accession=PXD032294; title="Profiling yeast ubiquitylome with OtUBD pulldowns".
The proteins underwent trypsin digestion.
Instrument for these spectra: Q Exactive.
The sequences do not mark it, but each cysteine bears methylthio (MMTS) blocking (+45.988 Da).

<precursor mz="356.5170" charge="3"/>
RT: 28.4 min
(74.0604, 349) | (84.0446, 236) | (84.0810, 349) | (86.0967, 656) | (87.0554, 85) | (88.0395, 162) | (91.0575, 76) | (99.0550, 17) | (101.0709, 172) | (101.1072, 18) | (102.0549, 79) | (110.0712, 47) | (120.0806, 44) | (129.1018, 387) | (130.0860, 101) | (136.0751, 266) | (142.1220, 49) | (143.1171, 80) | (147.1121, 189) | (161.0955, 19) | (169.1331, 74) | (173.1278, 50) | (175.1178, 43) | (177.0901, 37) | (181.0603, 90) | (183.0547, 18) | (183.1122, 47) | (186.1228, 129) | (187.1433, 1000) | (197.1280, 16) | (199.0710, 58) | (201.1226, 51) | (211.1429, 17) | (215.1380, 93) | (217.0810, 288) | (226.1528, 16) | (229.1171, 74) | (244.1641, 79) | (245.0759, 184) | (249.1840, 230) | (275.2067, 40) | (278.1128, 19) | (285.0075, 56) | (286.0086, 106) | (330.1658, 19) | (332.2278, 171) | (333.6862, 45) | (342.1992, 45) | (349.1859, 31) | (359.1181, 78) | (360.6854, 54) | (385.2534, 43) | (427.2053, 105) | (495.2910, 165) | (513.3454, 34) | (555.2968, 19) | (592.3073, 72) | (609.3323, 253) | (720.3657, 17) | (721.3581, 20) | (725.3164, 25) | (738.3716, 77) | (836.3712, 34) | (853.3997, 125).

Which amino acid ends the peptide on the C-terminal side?
Lysine, i.e. K.

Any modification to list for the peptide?
No, none to report.

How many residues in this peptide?
Residues: 9.

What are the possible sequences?
TLDENYGKK - 0.99

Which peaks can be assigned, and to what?
y1 = 147.1121; y1++ = 74.0604; y2 = 275.2067; y3 = 332.2278; y4 = 495.2910; y5 = 609.3323; y6 = 738.3716; y7 = 853.3997; y7++ = 427.2053; b2 = 215.1380; b3 = 330.1658; y1-H2O = 129.1018; y1-NH3 = 130.0860; y5-NH3 = 592.3073; y6-H2O = 720.3657; y6-H2O++ = 360.6854; y7-NH3 = 836.3712; b2-H2O = 197.1280; a2 = 187.1433; int. GK = 186.1228; int. LD-CO = 201.1226; int. DE-CO = 217.0810; int. LD = 229.1171; int. DE = 245.0759; int. NY = 278.1128; int. YGK = 349.1859; int. DEN = 359.1181; E-H2O immonium = 84.0446; K-NH3 immonium = 84.0810; L/I immonium = 86.0967; N immonium = 87.0554; D immonium = 88.0395; K immonium = 101.1072; E immonium = 102.0549; Y immonium = 136.0751

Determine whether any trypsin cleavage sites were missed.
n = 1; after K8.